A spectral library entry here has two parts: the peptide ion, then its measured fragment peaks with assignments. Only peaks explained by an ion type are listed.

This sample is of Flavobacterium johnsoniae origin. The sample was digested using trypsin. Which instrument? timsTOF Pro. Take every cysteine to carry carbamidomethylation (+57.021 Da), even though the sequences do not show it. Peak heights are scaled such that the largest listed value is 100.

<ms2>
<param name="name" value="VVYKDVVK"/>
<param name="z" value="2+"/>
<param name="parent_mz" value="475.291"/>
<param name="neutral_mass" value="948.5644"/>
<mz>345.249 362.205 407.193 425.757 460.278 506.263 570.367 577.333 588.372 605.329 676.399 704.399 751.437 803.465 850.508</mz>
<i>4 3 11 6 14 12 2 13 30 26 3 22 100 9 29</i>
<label>"y3" "b3" "internal-YKD" "y7²⁺" "y4" "internal-VYKD" "y5-H2O" "a5" "y5" "b5" "a6" "b6" "y6" "b7" "y7"</label>
</ms2>
Reliability: 99%

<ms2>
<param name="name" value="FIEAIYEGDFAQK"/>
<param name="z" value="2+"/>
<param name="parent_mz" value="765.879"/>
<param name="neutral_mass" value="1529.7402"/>
<mz>233.164 261.159 346.214 390.202 461.240 470.217 479.225 493.269 574.324 608.300 665.329 692.341 794.368 957.430 1070.521 1124.513 1141.555 1270.606</mz>
<i>19 13 6 27 39 3 3 13 10 6 36 9 30 100 18 5 35 31</i>
<label>"a2" "b2" "y3" "b3" "b4" "y8-H2O²⁺" "y8²⁺" "y4" "b5" "y5" "y6" "y12²⁺" "y7" "y8" "y9" "y10-NH3" "y10" "y11"</label>
</ms2>
Reliability: 99%